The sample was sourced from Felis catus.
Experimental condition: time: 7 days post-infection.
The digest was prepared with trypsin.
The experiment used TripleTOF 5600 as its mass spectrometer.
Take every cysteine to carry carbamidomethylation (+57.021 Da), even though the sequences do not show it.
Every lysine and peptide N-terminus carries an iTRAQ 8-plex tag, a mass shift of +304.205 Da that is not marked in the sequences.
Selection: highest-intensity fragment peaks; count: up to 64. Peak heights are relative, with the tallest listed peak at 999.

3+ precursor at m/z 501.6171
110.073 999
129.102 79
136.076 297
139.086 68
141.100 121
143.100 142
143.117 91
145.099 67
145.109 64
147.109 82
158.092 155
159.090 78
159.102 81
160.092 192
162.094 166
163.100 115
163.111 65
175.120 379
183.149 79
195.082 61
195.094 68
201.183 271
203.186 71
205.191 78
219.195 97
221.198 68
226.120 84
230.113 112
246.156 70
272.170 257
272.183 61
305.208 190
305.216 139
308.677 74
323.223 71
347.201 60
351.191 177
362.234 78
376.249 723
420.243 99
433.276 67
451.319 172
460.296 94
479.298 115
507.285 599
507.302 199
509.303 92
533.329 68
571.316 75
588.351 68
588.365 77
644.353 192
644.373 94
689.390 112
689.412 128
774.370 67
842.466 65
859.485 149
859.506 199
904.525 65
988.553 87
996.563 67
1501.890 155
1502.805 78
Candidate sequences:
  AMHGLTQLTAR, very strong, 99%
Modified residues: only the fixed ones
Monoisotopic mass: 1501.8342 Da
Precursor error: -3.1 ppm
Share of listed intensity explained: 47%
Backbone bonds with an ion: 10 of 10
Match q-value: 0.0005
From protein: Acetylserotonin O-methyltransferase like (ASMTL, A0ABI7VV43)
Species: Felis catus
Fragment annotation:
110.073 999 Imm-H
129.102 79 unknown
136.076 297 unknown
139.086 68 unknown
141.100 121 unknown
143.100 142 unknown
143.117 91 unknown
145.099 67 unknown
145.109 64 unknown
147.109 82 unknown
158.092 155 y1-NH3
159.090 78 unknown
159.102 81 unknown
160.092 192 unknown
162.094 166 unknown
163.100 115 unknown
163.111 65 unknown
175.120 379 y1
183.149 79 unknown
195.082 61 unknown
195.094 68 unknown
201.183 271 unknown
203.186 71 unknown
205.191 78 unknown
219.195 97 unknown
221.198 68 unknown
226.120 84 unknown
230.113 112 int. TQ
246.156 70 y2
272.170 257 unknown
272.183 61 unknown
305.208 190 unknown
305.216 139 tag ion
308.677 74 unknown
323.223 71 unknown
347.201 60 y3
351.191 177 b4²⁺
362.234 78 unknown
376.249 723 b1
420.243 99 unknown
433.276 67 unknown
451.319 172 unknown
460.296 94 y4
479.298 115 a2
507.285 599 b2
507.302 199 unknown
509.303 92 unknown
533.329 68 unknown
571.316 75 y5-NH3
588.351 68 y5
588.365 77 unknown
644.353 192 b3
644.373 94 unknown
689.390 112 y6
689.412 128 unknown
774.370 67 unknown
842.466 65 y8-NH3
859.485 149 unknown
859.506 199 y8
904.525 65 unknown
988.553 87 unknown
996.563 67 y9
1501.890 155 unknown
1502.805 78 unknown